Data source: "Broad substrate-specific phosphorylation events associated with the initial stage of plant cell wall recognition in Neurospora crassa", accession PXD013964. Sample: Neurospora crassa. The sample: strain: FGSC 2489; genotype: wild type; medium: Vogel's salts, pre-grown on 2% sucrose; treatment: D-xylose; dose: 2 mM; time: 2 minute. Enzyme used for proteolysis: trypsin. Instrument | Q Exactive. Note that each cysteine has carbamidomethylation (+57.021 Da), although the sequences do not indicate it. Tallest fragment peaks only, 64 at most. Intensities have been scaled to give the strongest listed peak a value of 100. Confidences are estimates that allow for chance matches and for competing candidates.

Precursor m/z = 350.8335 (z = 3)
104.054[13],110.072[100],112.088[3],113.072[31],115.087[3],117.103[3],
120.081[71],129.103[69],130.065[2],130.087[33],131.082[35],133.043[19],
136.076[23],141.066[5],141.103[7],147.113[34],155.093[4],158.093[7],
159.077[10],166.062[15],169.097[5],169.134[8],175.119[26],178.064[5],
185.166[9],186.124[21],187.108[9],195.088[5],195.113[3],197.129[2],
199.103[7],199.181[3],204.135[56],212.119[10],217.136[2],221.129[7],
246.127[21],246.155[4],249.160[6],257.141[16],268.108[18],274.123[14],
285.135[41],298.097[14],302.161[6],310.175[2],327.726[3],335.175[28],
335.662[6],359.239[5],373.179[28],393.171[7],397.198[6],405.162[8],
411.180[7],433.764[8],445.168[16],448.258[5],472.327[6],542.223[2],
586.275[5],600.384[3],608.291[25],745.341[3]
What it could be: {"GTFHCLMGK": "99%"}
Monoisotopic mass: 1049.4787 Da
Matched intensity: 72%
Bond coverage: 7 of 8
Taxon: Neurospora crassa
Matched peaks: immonium H 110.072 | immonium F 120.081 | y(1)-18 129.103 | y(2) 204.135 | int(FH) 285.135 | a(2) 131.082 | y(1) 147.113 | y(1)-17 130.087 | y(6)^2+ 373.179 | y(3) 335.175 | y(5) 608.291 | y(2)-18 186.124 | int(CL-28) 246.127 | immonium C(cam) 133.043 | int(FHC) 445.168 | int(FH-28) 257.141 | int(HC) 298.097 | int(CL) 274.123 | immonium M 104.054 | b(2) 159.077 | y(2)-17 187.108 | int(CLM) 405.162 | int(HCL) 411.180 | b(2)-18 141.066 | y(4) 448.258 | int(HCLM) 542.223